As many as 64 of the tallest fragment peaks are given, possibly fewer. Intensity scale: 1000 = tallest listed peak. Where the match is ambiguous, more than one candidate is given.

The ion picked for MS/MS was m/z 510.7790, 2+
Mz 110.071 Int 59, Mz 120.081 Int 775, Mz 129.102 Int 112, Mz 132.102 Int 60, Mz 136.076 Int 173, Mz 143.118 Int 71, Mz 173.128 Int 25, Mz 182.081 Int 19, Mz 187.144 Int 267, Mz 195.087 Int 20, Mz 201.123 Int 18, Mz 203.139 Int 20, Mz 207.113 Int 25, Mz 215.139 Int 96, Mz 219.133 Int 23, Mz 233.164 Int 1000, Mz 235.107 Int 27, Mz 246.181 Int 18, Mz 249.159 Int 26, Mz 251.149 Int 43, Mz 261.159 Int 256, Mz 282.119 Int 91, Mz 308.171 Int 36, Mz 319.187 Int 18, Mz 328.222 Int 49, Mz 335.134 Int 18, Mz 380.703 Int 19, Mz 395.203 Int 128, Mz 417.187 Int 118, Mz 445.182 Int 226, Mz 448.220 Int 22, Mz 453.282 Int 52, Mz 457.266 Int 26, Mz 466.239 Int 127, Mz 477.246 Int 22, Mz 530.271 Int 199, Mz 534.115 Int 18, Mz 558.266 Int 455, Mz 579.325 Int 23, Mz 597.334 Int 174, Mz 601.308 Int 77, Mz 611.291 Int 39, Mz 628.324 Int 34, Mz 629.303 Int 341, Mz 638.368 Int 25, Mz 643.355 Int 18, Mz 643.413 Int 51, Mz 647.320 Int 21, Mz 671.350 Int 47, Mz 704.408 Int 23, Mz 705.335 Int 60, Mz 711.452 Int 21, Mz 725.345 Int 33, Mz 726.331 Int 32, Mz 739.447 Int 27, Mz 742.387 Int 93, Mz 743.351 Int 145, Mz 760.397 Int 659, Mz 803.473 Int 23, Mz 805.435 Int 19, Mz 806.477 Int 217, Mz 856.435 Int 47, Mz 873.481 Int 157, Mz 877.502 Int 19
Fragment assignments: Imm-H = 110.07 | Imm-F = 120.08 | y1 = 132.10 | Imm-Y = 136.08 | internal-GH = 195.09 | y2 = 203.14 | a2 = 233.16 | internal-HL = 251.15 | b2 = 261.16 | internal-SGH = 282.12 | internal-GHL = 308.17 | y7²⁺ = 380.70 | internal-SGHL = 395.20 | internal-YSGH = 445.18 | y4 = 453.28 | y6-H2O = 579.33 | y6 = 597.33 | b6 = 705.34 | y7-H2O = 742.39 | y7 = 760.40 | y8 = 873.48
Top hit: FLYSGHLAL
Certainty: 99%
Alternative assignments: -
Mods: none
Share of listed intensity explained: 57%
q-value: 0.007
From protein: N-acetyllactosaminide beta-1,3-N-acetylglucosaminyltransferase 2 (B3GNT2, Q9NY97)
Stretches of unproven order: S4-G5

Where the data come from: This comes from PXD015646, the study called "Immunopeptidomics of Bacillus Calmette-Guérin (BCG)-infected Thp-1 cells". The sample: organism: Homo sapiens infected with Mycobacterium bovis BCG; strain: THP-1; material: macrophage-like cells (PMA-differentiated); treatment: infection with BCG-GFP; extract: HLA class I-bound peptides (W6/32 immunoprecipitation); fraction: pooled odd HPLC fractions. Protease digestion: not performed. What were the spectra measured on? Orbitrap Fusion Lumos.